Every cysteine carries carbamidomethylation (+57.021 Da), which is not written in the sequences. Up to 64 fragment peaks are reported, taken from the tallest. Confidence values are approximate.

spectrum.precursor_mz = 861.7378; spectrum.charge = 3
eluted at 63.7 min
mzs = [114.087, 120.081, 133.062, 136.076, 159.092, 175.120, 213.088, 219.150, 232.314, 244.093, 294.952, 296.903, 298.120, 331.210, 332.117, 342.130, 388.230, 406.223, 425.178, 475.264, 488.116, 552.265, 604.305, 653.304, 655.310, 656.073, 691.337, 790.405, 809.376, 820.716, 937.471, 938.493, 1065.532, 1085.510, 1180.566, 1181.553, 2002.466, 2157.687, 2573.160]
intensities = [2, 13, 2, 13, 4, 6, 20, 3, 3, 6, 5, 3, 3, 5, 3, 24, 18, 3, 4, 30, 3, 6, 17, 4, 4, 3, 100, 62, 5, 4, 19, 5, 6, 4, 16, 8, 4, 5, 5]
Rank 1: SSPDEPLTWQYVDQFVSESGGVR
Estimated confidence: fairly high
Modified residues: none | Calculated monoisotopic mass: 2582.1925 Da | Protein's organism: Homo sapiens
Explained peaks:
| m/z | ion |
|---|---|
| 120.081 | F immonium |
| 136.076 | Y immonium |
| 159.092 | W immonium |
| 175.120 | y1 |
| 213.088 | internal PD |
| 244.093 | internal DQ |
| 331.210 | y3 |
| 342.130 | internal PDE |
| 388.230 | y4 |
| 475.264 | y5 |
| 552.265 | internal PDEPL |
| 604.305 | y6 |
| 691.337 | y7 |
| 790.405 | y8 |
| 809.376 | b8-H2O |
| 937.471 | y9 |
| 1065.532 | y10 |
| 1180.566 | y11 |

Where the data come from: Species: Homo sapiens. The enzyme used for digestion was trypsin. Fragmentation = HCD.